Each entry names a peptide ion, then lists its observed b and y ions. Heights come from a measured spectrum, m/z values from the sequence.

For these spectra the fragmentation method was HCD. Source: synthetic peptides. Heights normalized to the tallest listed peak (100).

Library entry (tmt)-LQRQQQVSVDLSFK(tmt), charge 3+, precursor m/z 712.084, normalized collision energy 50
```text
305.692 <4> = y3 2+
314.211 <23> = b3 2+
343.254 <81> = b1
376.276 <56> = y1
378.240 <7> = b4 2+
442.269 <18> = b5 2+
469.281 <3> = y6 2+
471.313 <67> = b2
506.298 <31> = b6 2+
523.344 <30> = y2
555.833 <9> = b7 2+
599.349 <12> = b8 2+
610.376 <100> = y3
627.414 <37> = b3
648.883 <3> = b9 2+
706.396 <14> = b10 2+
723.460 <13> = y4
755.473 <20> = b4
883.531 <24> = b5
937.556 <3> = y6
1011.590 <10> = b6
1024.588 <3> = y7
1110.658 <4> = b7
1197.690 <2> = b8
1251.715 <3> = y9
1411.786 <8> = b10
```

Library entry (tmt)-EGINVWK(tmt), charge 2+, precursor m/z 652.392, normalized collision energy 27
```text
359.213 <92> = b1
376.276 <87> = y1
416.234 <27> = b2
529.318 <64> = b3
562.355 <100> = y2
661.423 <25> = y3
742.430 <55> = b5
775.466 <51> = y4
888.550 <7> = y5
945.572 <32> = y6
```

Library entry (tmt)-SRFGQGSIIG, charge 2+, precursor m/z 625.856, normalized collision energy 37
```text
189.123 <22> = y2
302.207 <1> = y3
317.202 <2> = b1
389.239 <4> = y4
403.230 <4> = b5 2+
431.740 <8> = b6 2+
446.261 <2> = y5
473.303 <3> = b2
475.256 <100> = b7 2+
531.798 <75> = b8 2+
588.340 <32> = b9 2+
677.393 <2> = b4
805.452 <3> = b5
862.473 <3> = b6
934.510 <1> = y9
949.505 <23> = b7
1062.589 <15> = b8
```

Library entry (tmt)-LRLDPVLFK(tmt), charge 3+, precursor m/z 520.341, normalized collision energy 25
```text
364.237 <100> = b4 2+
376.276 <1> = y1
462.297 <1> = b6 2+
518.839 <1> = b7 2+
523.344 <2> = y2
636.428 <2> = y3
832.549 <27> = y5
```

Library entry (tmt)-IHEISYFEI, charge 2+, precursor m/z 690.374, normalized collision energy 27
```text
261.145 <7> = y2
343.254 <4> = b1
361.724 <12> = b4 2+
405.240 <26> = b5 2+
408.213 <10> = y3
480.313 <4> = b2
486.771 <35> = b6 2+
560.305 <45> = b7 2+
609.356 <9> = b3
624.827 <100> = b8 2+
722.440 <19> = b4
809.472 <18> = b5
972.535 <25> = b6
1119.604 <19> = b7
```

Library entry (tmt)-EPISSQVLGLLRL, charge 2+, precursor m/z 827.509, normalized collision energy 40
```text
288.203 <12> = y2
359.213 <92> = b1
401.287 <6> = y3
456.266 <14> = b2
569.350 <21> = b3
571.393 <20> = y5
656.382 <12> = b4
684.477 <8> = y6
743.414 <7> = b5
761.961 <8> = b12 2+
783.545 <10> = y7
871.472 <31> = b6
911.604 <10> = y8
970.541 <19> = b7
998.636 <19> = y9
1083.625 <15> = b8
1085.668 <41> = y10
1140.646 <17> = b9
1198.752 <7> = y11
1295.805 <100> = y12
```

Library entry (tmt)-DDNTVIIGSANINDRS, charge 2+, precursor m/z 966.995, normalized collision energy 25
```text
262.151 <100> = y2
345.197 <38> = b1
460.224 <86> = b2
491.221 <8> = y4
574.267 <11> = b3
604.305 <6> = y5
675.315 <15> = b4
718.348 <9> = y6
774.383 <52> = b5
789.385 <6> = y7
876.417 <8> = y8
887.467 <58> = b6
914.474 <20> = b15 2+
933.438 <53> = y9
1000.551 <44> = b7
1046.522 <28> = y10
1057.573 <7> = b8
1159.607 <25> = y11
1258.675 <7> = y12
1473.766 <19> = y14
```

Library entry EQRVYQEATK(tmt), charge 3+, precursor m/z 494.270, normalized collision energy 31
```text
239.165 <11> = y2 2+
257.143 <1> = b4 2+
258.108 <6> = b2
274.684 <1> = y3 2+
376.276 <53> = y1
402.704 <6> = b6 2+
414.210 <6> = b3
467.225 <6> = b7 2+
477.323 <100> = y2
513.278 <9> = b4
548.361 <53> = y3
612.351 <7> = y8 2+
676.341 <22> = b5
677.403 <28> = y4
804.400 <18> = b6
933.442 <17> = b7
1004.480 <4> = b8
```

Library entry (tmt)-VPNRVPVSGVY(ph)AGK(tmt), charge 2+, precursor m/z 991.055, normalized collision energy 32
```text
329.239 <60> = b1
376.276 <22> = y1
433.297 <17> = y2
504.334 <11> = y3
540.334 <4> = b3
696.435 <24> = b4
721.392 <5> = y11 2+
739.392 <3> = b11 2+
747.364 <9> = y4
774.910 <2> = b12 2+
795.504 <46> = b5
803.421 <2> = b13 2+
826.940 <100> = y13 2+
846.432 <4> = y5
903.454 <20> = y6
1078.657 <8> = b8
1135.678 <3> = b9
1186.607 <41> = y9
1234.747 <4> = b10
1285.675 <8> = y10
1477.777 <2> = b11
1548.814 <2> = b12
1605.835 <3> = b13
1652.872 <11> = y13
```

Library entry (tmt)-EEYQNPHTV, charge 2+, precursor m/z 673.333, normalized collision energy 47
```text
110.071 <40> = Imm-H
219.134 <3> = y2
356.193 <5> = y3
359.213 <31> = b1
453.246 <1> = y4
488.255 <100> = b2
651.319 <64> = b3
779.377 <56> = b4
893.420 <34> = b5
```

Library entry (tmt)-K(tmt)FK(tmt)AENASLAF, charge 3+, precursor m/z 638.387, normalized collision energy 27
```text
166.086 <56> = y1
237.123 <44> = y2
703.442 <11> = b6 2+
738.961 <33> = b7 2+
782.477 <100> = b8 2+
839.019 <78> = b9 2+
874.537 <44> = b10 2+
```

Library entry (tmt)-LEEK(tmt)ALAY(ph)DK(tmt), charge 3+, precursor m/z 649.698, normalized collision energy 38
```text
343.254 <32> = b1
376.276 <100> = y1
403.188 <3> = y4 2+
459.730 <2> = y5 2+
472.297 <29> = b2
479.802 <37> = b4 2+
491.303 <14> = y2
515.321 <62> = b5 2+
571.863 <63> = b6 2+
601.339 <20> = b3
607.381 <32> = b7 2+
673.878 <17> = y7 2+
728.896 <9> = b8 2+
734.332 <15> = y3
738.399 <8> = y8 2+
786.410 <42> = b9 2+
802.920 <9> = y9 2+
805.369 <29> = y4
918.453 <18> = y5
958.597 <3> = b4
989.491 <8> = y6
1029.635 <4> = b5
1142.719 <4> = b6
1213.756 <2> = b7
```

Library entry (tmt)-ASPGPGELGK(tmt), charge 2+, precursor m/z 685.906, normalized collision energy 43
```text
301.207 <100> = b1
376.276 <27> = y1
388.239 <88> = b2
415.253 <6> = y6 2+
433.297 <71> = y2
443.763 <1> = y7 2+
485.292 <3> = b3
492.290 <4> = y8 2+
542.314 <17> = b4
546.381 <42> = y3
675.424 <9> = y4
696.388 <5> = b6
732.445 <13> = y5
825.430 <15> = b7
829.498 <28> = y6
886.520 <21> = y7
938.514 <3> = b8
983.572 <26> = y8
995.536 <2> = b9
1070.604 <5> = y9
```

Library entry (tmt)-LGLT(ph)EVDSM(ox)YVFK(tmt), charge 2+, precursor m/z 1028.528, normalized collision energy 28
```text
343.254 <50> = b1
376.276 <73> = y1
400.276 <24> = b2
513.360 <41> = b3
523.344 <54> = y2
622.413 <16> = y3
694.374 <11> = b4
785.476 <17> = y4
922.485 <16> = b6
1019.543 <100> = y6
1037.512 <42> = b7
1134.570 <20> = y7
1233.639 <15> = y8
1362.681 <27> = y9
```